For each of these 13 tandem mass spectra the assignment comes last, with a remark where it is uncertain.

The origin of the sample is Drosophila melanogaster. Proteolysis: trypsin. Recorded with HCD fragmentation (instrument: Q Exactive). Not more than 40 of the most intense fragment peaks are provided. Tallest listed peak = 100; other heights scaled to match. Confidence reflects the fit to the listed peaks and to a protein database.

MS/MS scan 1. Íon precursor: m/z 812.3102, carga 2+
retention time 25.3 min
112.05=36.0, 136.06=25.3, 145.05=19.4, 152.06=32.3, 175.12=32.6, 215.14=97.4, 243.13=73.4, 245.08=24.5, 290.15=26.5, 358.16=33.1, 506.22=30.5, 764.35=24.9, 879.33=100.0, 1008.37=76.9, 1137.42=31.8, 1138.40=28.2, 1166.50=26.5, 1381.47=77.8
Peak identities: 175.12 = y1; 215.14 = a2; 243.13 = b2; 245.08 = internal ED; 290.15 = y2; 358.16 = b3; 506.22 = y4; 879.33 = y7; 1008.37 = y8; 1137.42 = y9; 1381.47 = y11
Possible peptides:
1. LEDEEEDEESEDR - 0.99
Modified residues: none; Molecular formula: C62H94N16O35; Precursor mass error: -0.6 ppm; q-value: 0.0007; Organism: Drosophila melanogaster; Stretches of unproven order: L1-E2, D7-E9, S10-E11

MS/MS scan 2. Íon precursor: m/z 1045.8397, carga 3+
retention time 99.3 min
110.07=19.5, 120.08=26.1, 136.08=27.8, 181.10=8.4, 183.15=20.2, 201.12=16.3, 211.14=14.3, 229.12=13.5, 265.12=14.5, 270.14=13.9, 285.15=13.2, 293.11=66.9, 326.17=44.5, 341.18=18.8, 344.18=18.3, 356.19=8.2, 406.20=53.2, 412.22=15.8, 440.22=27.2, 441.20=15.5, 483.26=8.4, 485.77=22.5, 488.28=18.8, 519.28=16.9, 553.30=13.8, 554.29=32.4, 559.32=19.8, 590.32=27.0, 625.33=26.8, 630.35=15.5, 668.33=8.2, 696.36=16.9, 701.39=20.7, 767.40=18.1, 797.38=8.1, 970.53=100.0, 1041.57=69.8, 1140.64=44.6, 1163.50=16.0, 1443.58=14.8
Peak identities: 120.08 = imm(F); 136.08 = imm(Y); 183.15 = internal PL-CO; 201.12 = internal LD-CO; 211.14 = internal PL; 229.12 = internal LD; 265.12 = a2; 270.14 = internal APT; 285.15 = internal AAAA; 293.11 = b2; 326.17 = internal DPL; 341.18 = internal APTA; 406.20 = b3; 412.22 = internal PTAAA; 483.26 = internal PTAAAA; 485.77 = y12(2+); 488.28 = y6; 519.28 = b4; 553.30 = internal PLDNL; 559.32 = y7; 630.35 = y8; 701.39 = y9; 797.38 = b6; 970.53 = y12; 1041.57 = y13; 1140.64 = y14; 1443.58 = b12
Possible peptides:
1. YELLFMDDDVSDPLDNLVAPTAAAAAAAAGK - 0.90
Modified residues: none; Molecular formula: C138H215N33O48S; Precursor mass error: -4.6 ppm; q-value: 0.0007; Organism: Drosophila melanogaster; Stretches of unproven order: Y1-E2, F5-M6, D7-D12, P13-L17, P20-A22, A26-K31

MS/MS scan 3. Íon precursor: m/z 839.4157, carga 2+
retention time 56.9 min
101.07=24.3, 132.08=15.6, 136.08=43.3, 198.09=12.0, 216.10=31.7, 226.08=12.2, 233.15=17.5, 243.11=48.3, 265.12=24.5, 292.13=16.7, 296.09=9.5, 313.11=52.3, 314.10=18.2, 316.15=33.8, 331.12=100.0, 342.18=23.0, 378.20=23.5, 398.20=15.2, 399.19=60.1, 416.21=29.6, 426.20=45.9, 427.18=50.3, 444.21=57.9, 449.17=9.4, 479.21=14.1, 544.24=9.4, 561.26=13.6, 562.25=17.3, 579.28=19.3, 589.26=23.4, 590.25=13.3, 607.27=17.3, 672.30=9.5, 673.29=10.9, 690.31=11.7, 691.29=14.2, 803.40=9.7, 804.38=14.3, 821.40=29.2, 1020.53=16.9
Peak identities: 101.07 = imm(Q); 226.08 = b2-NH3; 243.11 = b2; 316.15 = y3-NH3; 342.18 = b3; 1020.53 = y9
Possible peptides:
1. NQVAMNPTQTIFDAK - 0.60

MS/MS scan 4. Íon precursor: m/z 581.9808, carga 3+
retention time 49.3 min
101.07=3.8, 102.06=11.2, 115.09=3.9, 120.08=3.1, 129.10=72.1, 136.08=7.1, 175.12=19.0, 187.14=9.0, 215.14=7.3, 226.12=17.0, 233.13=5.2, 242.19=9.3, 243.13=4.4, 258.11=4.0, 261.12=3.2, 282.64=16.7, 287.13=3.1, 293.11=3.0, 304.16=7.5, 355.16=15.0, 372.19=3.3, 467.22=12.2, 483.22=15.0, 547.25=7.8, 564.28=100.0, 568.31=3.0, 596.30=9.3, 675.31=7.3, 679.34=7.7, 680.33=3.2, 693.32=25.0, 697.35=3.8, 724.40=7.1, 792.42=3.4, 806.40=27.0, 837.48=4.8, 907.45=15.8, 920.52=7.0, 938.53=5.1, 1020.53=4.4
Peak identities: 101.07 = imm(Q); 102.06 = imm(E); 136.08 = imm(Y); 175.12 = y1; 187.14 = internal LT-CO; 215.14 = internal LT; 226.12 = internal PQ; 233.13 = internal PY-CO; 242.19 = b2; 243.13 = internal LE; 258.11 = internal QE; 261.12 = internal PY; 282.64 = y4(2+); 287.13 = y2-NH3; 293.11 = internal YE; 304.16 = y2; 355.16 = internal PQE; 467.22 = y3; 483.22 = internal PQEQ; 547.25 = y4-NH3; 564.28 = y4; 596.30 = internal PQEQL; 675.31 = y5-H2O; 693.32 = y5; 697.35 = internal PQEQLT; 724.40 = b6; 806.40 = y6; 837.48 = b7; 907.45 = y7; 920.52 = b8-H2O; 938.53 = b8; 1020.53 = y8
Possible peptides:
1. LKPQEQLTLEPYER - 0.98
Modified residues: none; Molecular formula: C78H126N20O25; Precursor mass error: +0.2 ppm; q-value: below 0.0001; Organism: Drosophila melanogaster; Stretches of unproven order: L1-K2, P3-Q6

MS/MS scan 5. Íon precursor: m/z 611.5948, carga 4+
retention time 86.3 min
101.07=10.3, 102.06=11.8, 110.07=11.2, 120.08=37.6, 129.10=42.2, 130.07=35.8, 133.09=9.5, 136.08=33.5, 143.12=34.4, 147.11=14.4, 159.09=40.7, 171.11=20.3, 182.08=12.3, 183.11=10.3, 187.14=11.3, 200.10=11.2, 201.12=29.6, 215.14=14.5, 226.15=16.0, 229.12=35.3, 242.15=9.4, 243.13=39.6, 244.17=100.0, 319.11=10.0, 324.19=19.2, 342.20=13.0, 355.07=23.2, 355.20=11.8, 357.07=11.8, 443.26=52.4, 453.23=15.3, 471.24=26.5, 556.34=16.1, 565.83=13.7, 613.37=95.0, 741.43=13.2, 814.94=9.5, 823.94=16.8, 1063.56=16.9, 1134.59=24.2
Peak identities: 101.07 = imm(Q); 102.06 = a1; 110.07 = imm(H); 120.08 = imm(F); 129.10 = y1-H2O; 143.12 = internal LG-CO; 147.11 = y1; 171.11 = internal LG; 200.10 = internal AQ; 201.12 = a2; 215.14 = internal IE-CO; 226.15 = y2-H2O; 229.12 = b2; 242.15 = internal ALG; 243.13 = internal IE; 244.17 = y2; 324.19 = b3-H2O; 342.20 = b3; 355.20 = y3-NH3; 443.26 = y4; 453.23 = b4-H2O; 471.24 = b4; 556.34 = y5; 613.37 = y6; 814.94 = b14-H2O(2+); 823.94 = b14(2+)
Possible peptides:
1. EVIELPVKHPELFDALGIAQPK - 0.90
Modified residues: none; Molecular formula: C114H183N27O32; Precursor mass error: -0.9 ppm; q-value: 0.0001; Organism: Drosophila melanogaster; Stretches of unproven order: E1-V2, L5-D14, A15-L16, A19-Q20

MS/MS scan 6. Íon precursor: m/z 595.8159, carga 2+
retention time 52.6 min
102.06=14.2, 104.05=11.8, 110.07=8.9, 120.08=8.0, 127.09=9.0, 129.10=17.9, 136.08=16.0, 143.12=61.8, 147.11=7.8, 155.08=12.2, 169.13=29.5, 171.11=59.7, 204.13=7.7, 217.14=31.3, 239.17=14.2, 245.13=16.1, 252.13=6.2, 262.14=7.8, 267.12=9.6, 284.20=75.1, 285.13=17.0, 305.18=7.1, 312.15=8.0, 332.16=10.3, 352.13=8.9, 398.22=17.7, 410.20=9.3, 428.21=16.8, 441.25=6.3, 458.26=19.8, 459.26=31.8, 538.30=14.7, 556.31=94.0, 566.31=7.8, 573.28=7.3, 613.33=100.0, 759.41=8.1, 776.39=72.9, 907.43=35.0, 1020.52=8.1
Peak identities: 104.05 = imm(M); 127.09 = internal GP-CO; 129.10 = y1-H2O; 136.08 = imm(Y); 143.12 = a2; 147.11 = y1; 155.08 = internal GP; 171.11 = b2; 204.13 = y2; 217.14 = internal LM-CO; 245.13 = internal LM; 252.13 = internal GPP; 284.20 = b3; 305.18 = y3; 352.13 = internal MYG; 410.20 = internal PPGTG; 441.25 = y5-H2O; 459.26 = y5; 538.30 = y6-H2O; 556.31 = y6; 613.33 = y7; 776.39 = y8; 907.43 = y9; 1020.52 = y10
Possible peptides:
1. GILMYGPPGTGK - 0.99
Modified residues: none; Molecular formula: C54H87N13O15S; Precursor mass error: +0.6 ppm; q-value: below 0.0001; Stretches of unproven order: G1-I2, P8-G9

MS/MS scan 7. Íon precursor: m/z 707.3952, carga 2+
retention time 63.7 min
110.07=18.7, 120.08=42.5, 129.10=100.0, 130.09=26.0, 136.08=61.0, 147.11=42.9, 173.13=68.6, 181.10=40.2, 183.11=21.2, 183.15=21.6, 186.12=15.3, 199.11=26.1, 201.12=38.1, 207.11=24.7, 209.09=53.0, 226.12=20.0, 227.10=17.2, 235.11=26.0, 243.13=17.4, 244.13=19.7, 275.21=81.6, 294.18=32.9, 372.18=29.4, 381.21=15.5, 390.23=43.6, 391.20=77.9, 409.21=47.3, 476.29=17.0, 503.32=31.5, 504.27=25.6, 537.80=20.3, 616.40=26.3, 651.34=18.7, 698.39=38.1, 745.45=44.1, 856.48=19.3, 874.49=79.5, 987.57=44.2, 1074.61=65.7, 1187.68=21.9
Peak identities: 129.10 = y1-H2O; 130.09 = y1-NH3; 147.11 = y1; 173.13 = internal LS-CO; 183.11 = internal LS-H2O; 199.11 = a2; 201.12 = internal LS; 209.09 = b2-H2O; 227.10 = b2; 243.13 = internal LE; 244.13 = internal DK; 275.21 = y2; 372.18 = internal LEE; 390.23 = y3; 409.21 = b4-H2O; 503.32 = y4; 537.80 = y9(2+); 616.40 = y5; 651.34 = b6-H2O; 698.39 = precursor-H2O(2+); 745.45 = y6; 856.48 = y7-H2O; 874.49 = y7; 987.57 = y8; 1074.61 = y9; 1187.68 = y10
Possible peptides:
1. EPLSLEELLDKK - 0.99
Modified residues: none; Molecular formula: C63H108N14O22; Precursor mass error: -0.3 ppm; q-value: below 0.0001; Organism: Drosophila melanogaster; Stretches of unproven order: E1-P2

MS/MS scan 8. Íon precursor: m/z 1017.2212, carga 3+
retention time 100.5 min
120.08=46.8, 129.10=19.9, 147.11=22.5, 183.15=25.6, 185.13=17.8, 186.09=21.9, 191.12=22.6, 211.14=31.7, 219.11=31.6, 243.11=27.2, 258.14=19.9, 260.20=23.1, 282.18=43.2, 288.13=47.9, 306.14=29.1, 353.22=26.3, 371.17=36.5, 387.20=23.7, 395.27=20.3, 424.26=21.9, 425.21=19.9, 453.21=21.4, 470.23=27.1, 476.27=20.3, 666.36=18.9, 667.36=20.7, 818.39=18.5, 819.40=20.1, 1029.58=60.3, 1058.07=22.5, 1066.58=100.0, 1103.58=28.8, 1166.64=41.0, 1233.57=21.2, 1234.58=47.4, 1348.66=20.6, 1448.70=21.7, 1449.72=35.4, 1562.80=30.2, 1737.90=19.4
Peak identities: 120.08 = imm(F); 129.10 = y1-H2O; 147.11 = y1; 183.15 = internal IP-CO; 185.13 = internal AL; 191.12 = a2; 211.14 = internal IP; 219.11 = b2; 258.14 = internal SVA; 260.20 = y2; 282.18 = internal PLA; 288.13 = b3-H2O; 306.14 = b3; 387.20 = b4-H2O; 395.27 = internal IPLA; 476.27 = y4; 1029.58 = y9; 1058.07 = y20-NH3(2+); 1066.58 = y20(2+); 1166.64 = y10; 1737.90 = y16
Possible peptides:
1. AFSVALESIPLALAENSGLHPIETLSELK - 0.90
Modified residues: none; Molecular formula: C138H225N33O44; Precursor mass error: +1.1 ppm; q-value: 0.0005; Stretches of unproven order: A1-F2, V4-I9, P10-L13, A14-L19, P21-L25, S26-E27

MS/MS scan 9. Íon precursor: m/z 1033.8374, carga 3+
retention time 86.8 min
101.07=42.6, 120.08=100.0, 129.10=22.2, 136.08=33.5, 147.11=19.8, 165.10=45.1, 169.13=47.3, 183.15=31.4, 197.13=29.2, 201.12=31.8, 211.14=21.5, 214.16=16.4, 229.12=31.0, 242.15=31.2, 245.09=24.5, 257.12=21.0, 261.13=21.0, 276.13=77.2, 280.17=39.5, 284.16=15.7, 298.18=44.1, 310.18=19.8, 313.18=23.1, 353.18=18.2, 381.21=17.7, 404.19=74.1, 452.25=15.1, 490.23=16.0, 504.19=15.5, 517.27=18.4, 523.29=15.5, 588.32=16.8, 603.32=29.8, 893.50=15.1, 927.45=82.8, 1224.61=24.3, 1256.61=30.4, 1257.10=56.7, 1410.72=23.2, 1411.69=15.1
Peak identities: 101.07 = imm(Q); 120.08 = imm(F); 129.10 = y1-H2O; 136.08 = imm(Y); 147.11 = y1; 276.13 = b2; 310.18 = y2; 313.18 = internal QLA; 381.21 = y3; 404.19 = b3; 452.25 = y4; 504.19 = internal PMM[+15.9949]Q; 517.27 = b4; 523.29 = y5; 588.32 = b5; 893.50 = y8; 1256.61 = y22(2+); 1410.72 = y13
Possible peptides:
1. FQQLAPMM[+15.9949]QQIDEISDTVDKLEAAAYK - 0.45
2. FQQLAPM[+15.9949]MQQIDEISDTVDKLEAAAYK - 0.45
The site of the modification is ambiguous.
Organism: Drosophila melanogaster

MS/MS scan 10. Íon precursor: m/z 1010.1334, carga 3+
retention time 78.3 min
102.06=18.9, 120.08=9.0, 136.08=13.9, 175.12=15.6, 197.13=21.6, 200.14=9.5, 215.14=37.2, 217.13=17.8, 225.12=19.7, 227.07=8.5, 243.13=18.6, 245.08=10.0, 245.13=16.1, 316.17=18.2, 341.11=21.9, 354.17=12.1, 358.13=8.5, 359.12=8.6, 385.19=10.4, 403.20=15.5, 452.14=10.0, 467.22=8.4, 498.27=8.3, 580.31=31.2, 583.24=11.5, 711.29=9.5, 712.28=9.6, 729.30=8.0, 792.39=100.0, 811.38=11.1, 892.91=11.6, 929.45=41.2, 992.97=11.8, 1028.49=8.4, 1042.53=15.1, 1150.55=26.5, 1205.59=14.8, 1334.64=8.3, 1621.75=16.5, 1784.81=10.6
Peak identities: 102.06 = a1; 120.08 = imm(F); 136.08 = imm(Y); 175.12 = y1; 215.14 = a2; 217.13 = internal PF-CO; 225.12 = b2-H2O; 227.07 = internal ED-H2O; 243.13 = b2; 245.08 = internal ED; 245.13 = internal PF; 316.17 = internal PFA; 341.11 = internal EDN-H2O; 354.17 = b3-H2O; 359.12 = internal EDN; 403.20 = internal PFAS; 467.22 = y3; 580.31 = y4; 583.24 = b5-H2O; 711.29 = b6-H2O; 712.28 = b6-NH3; 729.30 = b6; 792.39 = y6; 811.38 = y13(2+); 892.91 = y14(2+); 929.45 = y7; 992.97 = y16(2+); 1028.49 = y17(2+); 1042.53 = y8; 1150.55 = y19(2+); 1205.59 = y9; 1334.64 = y10; 1621.75 = y13; 1784.81 = y14
Possible peptides:
1. ELEDNQPFASLYGTEEYLHPDLYER - 0.99
Modified residues: none; Molecular formula: C136H194N32O47; Precursor mass error: +0.3 ppm; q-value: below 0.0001; Organism: Drosophila melanogaster; Stretches of unproven order: E1-L2, E3-Q6, P7-F8, S10-L11, G13-E15, P20-D21, Y23-E24

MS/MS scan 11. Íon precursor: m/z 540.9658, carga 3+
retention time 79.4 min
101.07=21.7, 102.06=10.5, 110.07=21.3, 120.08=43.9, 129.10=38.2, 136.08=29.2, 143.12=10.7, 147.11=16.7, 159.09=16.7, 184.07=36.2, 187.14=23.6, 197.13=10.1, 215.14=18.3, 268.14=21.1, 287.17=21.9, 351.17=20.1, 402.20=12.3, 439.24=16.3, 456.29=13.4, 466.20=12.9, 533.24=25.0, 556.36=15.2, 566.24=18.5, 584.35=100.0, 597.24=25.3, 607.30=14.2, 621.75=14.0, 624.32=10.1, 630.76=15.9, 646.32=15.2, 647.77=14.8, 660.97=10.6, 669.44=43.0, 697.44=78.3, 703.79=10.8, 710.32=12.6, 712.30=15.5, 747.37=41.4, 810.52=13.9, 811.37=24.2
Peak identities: 101.07 = imm(Q); 129.10 = y1-H2O; 147.11 = y1; 287.17 = y3-CH4SO; 351.17 = y3; 402.20 = y4-CH4SO; 456.29 = b4; 466.20 = y4; 533.24 = y5-CH4SO; 556.36 = a5; 584.35 = b5; 597.24 = y5; 646.32 = y6-CH4SO; 669.44 = a6; 697.44 = b6; 710.32 = y6; 747.37 = y7-CH4SO; 810.52 = b7; 811.37 = y7
Possible peptides:
1. RIVSQLLTLMDGM[+15.9949]K - 0.99
Modified residues: oxidation on M13; Molecular formula: C69H125N19O21S2; Precursor mass error: +1.0 ppm; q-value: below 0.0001; Stretches of unproven order: R1-S4, G12-M13

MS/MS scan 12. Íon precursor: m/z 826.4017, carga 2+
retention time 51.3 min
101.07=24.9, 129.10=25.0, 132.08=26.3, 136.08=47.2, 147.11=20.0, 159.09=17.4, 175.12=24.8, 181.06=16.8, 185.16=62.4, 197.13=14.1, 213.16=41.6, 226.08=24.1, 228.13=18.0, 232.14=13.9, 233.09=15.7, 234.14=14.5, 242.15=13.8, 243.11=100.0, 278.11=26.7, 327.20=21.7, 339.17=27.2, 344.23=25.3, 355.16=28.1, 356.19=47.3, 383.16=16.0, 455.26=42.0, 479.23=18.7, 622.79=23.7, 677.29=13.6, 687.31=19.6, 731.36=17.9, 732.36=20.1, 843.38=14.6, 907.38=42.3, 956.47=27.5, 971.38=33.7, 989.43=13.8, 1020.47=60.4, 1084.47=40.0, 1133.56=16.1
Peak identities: 101.07 = imm(Q); 129.10 = y1-H2O; 147.11 = y1; 185.16 = a2; 213.16 = b2; 327.20 = b3; 356.19 = internal INQ; 455.26 = b4; 479.23 = y5; 677.29 = y7-CH4SO; 907.38 = y9-CH4SO; 971.38 = y9; 1020.47 = y10-CH4SO; 1084.47 = y10; 1133.56 = y11-CH4SO
Possible peptides:
1. VINQILTEM[+15.9949]DGM[+15.9949]GAK - 0.99
Modified residues: oxidation on M9 and oxidation on M12; Molecular formula: C68H118N18O25S2; Precursor mass error: -4.1 ppm; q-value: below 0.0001; Stretches of unproven order: V1-I2, T7-D10, G11-A14

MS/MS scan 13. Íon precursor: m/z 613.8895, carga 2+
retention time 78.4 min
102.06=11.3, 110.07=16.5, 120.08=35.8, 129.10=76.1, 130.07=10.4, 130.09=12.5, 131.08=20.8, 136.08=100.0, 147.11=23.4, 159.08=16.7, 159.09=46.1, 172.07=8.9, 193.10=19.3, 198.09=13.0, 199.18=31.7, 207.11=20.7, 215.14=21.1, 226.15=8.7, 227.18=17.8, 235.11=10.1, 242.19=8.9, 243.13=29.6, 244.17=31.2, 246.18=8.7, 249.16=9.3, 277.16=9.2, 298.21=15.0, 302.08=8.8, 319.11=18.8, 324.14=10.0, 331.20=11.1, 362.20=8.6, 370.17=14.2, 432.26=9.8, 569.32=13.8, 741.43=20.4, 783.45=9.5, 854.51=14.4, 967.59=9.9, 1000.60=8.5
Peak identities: 102.06 = imm(E); 129.10 = y1-H2O; 130.09 = y1-NH3; 147.11 = y1; 199.18 = a2; 227.18 = b2; 298.21 = b3; 362.20 = y3; 1000.60 = y9
Possible peptides:
1. LIALIEVLSQK - 0.90
Modified residues: none; Molecular formula: C57H103N13O16; Precursor mass error: -0.1 ppm; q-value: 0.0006; Organism: Drosophila melanogaster; Stretches of unproven order: L4-L8, S9-Q10